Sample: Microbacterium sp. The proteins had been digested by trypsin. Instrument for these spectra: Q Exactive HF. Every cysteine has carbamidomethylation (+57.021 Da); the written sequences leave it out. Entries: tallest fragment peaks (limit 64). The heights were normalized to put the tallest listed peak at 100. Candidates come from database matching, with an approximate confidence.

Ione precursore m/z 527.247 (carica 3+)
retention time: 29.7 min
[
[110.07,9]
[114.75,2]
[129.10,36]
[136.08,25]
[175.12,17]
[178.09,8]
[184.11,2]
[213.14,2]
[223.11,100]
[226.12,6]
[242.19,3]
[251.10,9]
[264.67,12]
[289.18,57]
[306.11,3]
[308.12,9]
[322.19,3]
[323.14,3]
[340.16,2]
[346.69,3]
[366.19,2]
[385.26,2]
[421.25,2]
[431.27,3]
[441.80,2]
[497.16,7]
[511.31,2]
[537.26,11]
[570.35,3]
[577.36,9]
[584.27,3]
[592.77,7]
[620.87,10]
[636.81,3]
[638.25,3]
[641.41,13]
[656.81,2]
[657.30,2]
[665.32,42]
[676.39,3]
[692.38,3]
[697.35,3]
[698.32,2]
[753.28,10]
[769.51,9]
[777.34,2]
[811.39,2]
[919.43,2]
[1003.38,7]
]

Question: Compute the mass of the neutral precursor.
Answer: It is 1578.719 Da, since (m/z − 1.00728) × 3 gives that value.

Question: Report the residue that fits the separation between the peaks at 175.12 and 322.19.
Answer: Observed difference: 147.07. Matching residue: phenylalanine (F). Residue mass: 147.07.

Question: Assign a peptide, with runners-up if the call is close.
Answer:
  SYGAQHEDDVRFR (99%)

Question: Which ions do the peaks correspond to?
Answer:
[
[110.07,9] imm(H)
[114.75,2] ?
[129.10,36] ?
[136.08,25] imm(Y)
[175.12,17] y1
[178.09,8] ?
[184.11,2] ?
[213.14,2] ?
[223.11,100] a2
[226.12,6] ?
[242.19,3] ?
[251.10,9] b2
[264.67,12] ?
[289.18,57] y4++
[306.11,3] ?
[308.12,9] b3
[322.19,3] y2
[323.14,3] ?
[340.16,2] ?
[346.69,3] y5++
[366.19,2] ?
[385.26,2] ?
[421.25,2] ?
[431.27,3] ?
[441.80,2] ?
[497.16,7] internal HEDD
[511.31,2] ?
[537.26,11] y8++
[570.35,3] ?
[577.36,9] y4
[584.27,3] ?
[592.77,7] y9-NH3++
[620.87,10] ?
[636.81,3] y10++
[638.25,3] ?
[641.41,13] ?
[656.81,2] y11-NH3++
[657.30,2] ?
[665.32,42] y11++
[676.39,3] ?
[692.38,3] y5
[697.35,3] ?
[698.32,2] ?
[753.28,10] ?
[769.51,9] ?
[777.34,2] ?
[811.39,2] ?
[919.43,2] y7-NH3
[1003.38,7] b9
]
Further peaks fit a co-eluting peptide: NPQTGAEIKIPAGKR/3 at m/z 527.30, with 340.16 (b3), 431.27 (y4), 641.41 (y6), 769.51 (y7)